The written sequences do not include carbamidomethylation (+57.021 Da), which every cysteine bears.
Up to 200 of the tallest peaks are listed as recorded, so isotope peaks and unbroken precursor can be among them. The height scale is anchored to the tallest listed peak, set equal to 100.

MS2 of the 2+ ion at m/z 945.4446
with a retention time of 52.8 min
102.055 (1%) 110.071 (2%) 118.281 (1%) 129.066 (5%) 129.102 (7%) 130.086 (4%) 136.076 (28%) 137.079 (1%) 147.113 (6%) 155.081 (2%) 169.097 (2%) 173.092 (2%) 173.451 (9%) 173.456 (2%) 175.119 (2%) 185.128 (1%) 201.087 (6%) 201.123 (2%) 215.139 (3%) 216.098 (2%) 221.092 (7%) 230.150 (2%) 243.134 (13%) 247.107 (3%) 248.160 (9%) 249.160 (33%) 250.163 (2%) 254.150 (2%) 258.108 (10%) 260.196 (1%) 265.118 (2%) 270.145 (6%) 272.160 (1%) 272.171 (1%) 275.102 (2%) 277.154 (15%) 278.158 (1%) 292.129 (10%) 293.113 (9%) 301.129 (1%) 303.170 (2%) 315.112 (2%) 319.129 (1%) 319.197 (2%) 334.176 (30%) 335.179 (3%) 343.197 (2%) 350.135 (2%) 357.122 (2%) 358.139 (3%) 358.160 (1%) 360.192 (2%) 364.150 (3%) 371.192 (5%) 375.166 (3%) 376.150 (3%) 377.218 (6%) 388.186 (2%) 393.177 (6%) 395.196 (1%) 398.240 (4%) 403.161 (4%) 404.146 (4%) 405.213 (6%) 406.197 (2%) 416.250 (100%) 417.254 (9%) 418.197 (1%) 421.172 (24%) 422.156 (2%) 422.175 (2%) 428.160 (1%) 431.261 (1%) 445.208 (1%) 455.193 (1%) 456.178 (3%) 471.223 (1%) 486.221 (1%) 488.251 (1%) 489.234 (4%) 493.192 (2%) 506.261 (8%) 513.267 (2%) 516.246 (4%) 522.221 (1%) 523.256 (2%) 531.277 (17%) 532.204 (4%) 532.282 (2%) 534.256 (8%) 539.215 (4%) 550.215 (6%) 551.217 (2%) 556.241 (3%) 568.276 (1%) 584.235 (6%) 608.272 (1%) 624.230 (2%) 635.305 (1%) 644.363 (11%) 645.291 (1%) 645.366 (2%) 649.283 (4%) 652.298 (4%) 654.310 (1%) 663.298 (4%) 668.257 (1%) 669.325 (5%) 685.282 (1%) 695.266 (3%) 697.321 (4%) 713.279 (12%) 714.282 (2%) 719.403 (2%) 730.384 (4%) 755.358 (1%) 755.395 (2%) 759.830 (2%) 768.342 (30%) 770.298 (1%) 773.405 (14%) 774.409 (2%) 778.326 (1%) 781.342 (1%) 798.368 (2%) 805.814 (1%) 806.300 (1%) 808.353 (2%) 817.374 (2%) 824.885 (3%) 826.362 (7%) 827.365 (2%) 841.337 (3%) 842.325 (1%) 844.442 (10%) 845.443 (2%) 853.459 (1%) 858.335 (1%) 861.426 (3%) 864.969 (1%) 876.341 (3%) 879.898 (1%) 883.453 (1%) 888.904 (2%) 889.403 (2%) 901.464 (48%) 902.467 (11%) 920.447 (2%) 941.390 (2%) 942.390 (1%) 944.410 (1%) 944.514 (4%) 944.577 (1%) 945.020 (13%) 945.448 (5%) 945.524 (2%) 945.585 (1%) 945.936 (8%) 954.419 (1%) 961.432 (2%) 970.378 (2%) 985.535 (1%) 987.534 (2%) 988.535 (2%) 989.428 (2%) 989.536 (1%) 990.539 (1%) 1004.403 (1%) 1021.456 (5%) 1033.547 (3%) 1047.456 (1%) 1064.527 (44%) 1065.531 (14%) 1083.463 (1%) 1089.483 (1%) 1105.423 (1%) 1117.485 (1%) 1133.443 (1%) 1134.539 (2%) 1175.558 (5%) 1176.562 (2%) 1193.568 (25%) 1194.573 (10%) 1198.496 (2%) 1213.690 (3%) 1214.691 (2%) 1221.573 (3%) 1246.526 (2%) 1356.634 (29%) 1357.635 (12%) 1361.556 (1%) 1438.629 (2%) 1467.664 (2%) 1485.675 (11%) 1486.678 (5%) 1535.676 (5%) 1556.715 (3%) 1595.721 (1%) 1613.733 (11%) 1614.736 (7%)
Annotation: [(102.055, "Imm-E"), (129.066, "internal GA"), (129.102, "y1-H2O"), (130.086, "y1-NH3"), (136.076, "Imm-Y"), (137.079, "Imm-Y isotope"), (147.113, "y1"), (155.081, "internal AT-H2O"), (169.097, "internal PA"), (173.092, "internal AT"), (201.087, "internal AE"), (221.092, "internal YG"), (230.150, "y2-H2O"), (248.160, "y2"), (249.160, "a2"), (250.163, "a2 isotope"), (258.108, "internal GAE"), (265.118, "internal EY-CO"), (270.145, "internal PAT"), (275.102, "internal EY-H2O"), (277.154, "b2"), (278.158, "b2 isotope"), (292.129, "internal YGA"), (293.113, "internal EY"), (319.197, "y3"), (334.176, "b3"), (335.179, "b3 isotope"), (350.135, "internal EYG"), (358.160, "internal EID"), (364.150, "internal AEY"), (371.192, "internal GAEI"), (377.218, "a4"), (398.240, "y4-H2O"), (404.146, "internal EYE-H2O"), (405.213, "b4"), (416.250, "y4"), (417.254, "y4 isotope"), (421.172, "internal YGAE"), (422.156, "internal EYE"), (422.175, "internal YGAE isotope"), (456.178, "internal YEY"), (493.192, "internal AEYE"), (506.261, "a5"), (513.267, "y5-H2O"), (516.246, "b5-H2O"), (531.277, "y5"), (532.282, "y5 isotope"), (534.256, "b5"), (644.363, "y6"), (645.366, "y6 isotope"), (669.325, "a6"), (697.321, "b6"), (755.395, "y7-H2O"), (773.405, "y7"), (774.409, "y7 isotope"), (798.368, "y15-H2O++"), (808.353, "b7-H2O"), (826.362, "b7"), (827.365, "b7 isotope"), (844.442, "y8"), (845.443, "y8 isotope"), (879.898, "y16-H2O++"), (883.453, "y9-H2O"), (888.904, "y16++"), (889.403, "y16++ isotope"), (901.464, "y9"), (902.467, "y9 isotope"), (945.448, "precursor++"), (961.432, "a8"), (989.428, "b8"), (1064.527, "y10"), (1065.531, "y10 isotope"), (1089.483, "a10"), (1117.485, "b10"), (1175.558, "y11-H2O"), (1176.562, "y11-H2O isotope"), (1193.568, "y11"), (1194.573, "y11 isotope"), (1246.526, "b11"), (1356.634, "y12"), (1357.635, "y12 isotope"), (1467.664, "y13-H2O"), (1485.675, "y13"), (1486.678, "y13 isotope"), (1556.715, "y14"), (1595.721, "y15-H2O"), (1613.733, "y15"), (1614.736, "y15 isotope")]
Candidates:
#1 IYGAEYEYGAEIDPATK 99%
PTMs: none
Elemental formula: C86H124N18O30
Theoretical neutral mass: 1888.8731 Da
Precursor mass error: +0.8 ppm
Explained intensity: 71%
Bond coverage: 16 of 16
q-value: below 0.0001
Organism: Sulfurospirillum multivorans
Measured neutral mass: 1888.875 Da
Residues whose order the peaks leave open: none
Another precursor seems to contribute: IEIPGCSLCMGNQANVK/2 at m/z 945.95, with b2 243.134, y4 431.261, y7 730.384, y8 861.426, y9 1021.456, y10 1134.539, y11 1221.573, y13 1438.629, y14 1535.676

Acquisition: Species listed for the study: Sulfurospirillum multivorans and Sulfurospirillum cavolei NBRC 109482. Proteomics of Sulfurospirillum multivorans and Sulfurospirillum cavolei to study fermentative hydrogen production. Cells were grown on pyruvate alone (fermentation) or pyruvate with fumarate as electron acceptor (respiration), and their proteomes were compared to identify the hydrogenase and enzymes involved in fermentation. Sample details: material: cells; extract: crude extract, short SDS gel cleanup. The peptides come from proteins digested with trypsin. The measurements used Orbitrap Fusion as the mass spectrometer and HCD for fragmentation.